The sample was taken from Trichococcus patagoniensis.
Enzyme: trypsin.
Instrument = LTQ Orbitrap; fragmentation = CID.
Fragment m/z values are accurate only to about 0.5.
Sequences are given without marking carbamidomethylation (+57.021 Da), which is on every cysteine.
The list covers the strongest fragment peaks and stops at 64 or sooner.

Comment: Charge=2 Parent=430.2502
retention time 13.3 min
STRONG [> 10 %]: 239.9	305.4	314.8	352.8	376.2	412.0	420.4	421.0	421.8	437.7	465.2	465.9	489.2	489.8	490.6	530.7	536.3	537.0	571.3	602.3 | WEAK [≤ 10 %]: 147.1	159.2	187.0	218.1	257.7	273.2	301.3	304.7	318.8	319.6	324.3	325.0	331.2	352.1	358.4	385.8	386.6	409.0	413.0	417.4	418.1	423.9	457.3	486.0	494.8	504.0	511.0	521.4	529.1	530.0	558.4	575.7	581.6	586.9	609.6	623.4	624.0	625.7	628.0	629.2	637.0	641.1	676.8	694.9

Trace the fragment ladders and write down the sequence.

The neutral mass of the precursor (m/z 430.2502, 2+) is 858.486 Da.

y series, C-terminal residue first, counted from water plus a proton (19.018):
y1 147.1: +128.1 = K/Q
y2 218.1: +71.0 = A
y3 305.4: +87.3 = S
y4 376.2: +70.8 = A
y5 489.2: +113.0 = L/I
y6 602.3: +113.1 = L/I
Intact peptide (MH+) less the final y ion: 257.2 = possibly A + W, or C(+57.02) + P, or E + K/Q, or R + T (order not shown)

Partial sequence: <257.2>LLASA(K/Q). L = Leu or Ile.

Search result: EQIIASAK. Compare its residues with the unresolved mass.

257.2 Da is EQ, whose residues add up to 257.101.
Calculated mass 858.481 Da; observed 858.486 Da.

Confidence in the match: 99%
What each peak is: 376.2 y4; 421.0 precursor-H2O++; 489.2 y5; 305.4 y3; 602.3 y6; 239.9 b2-H2O; 218.1 y2; 147.1 y1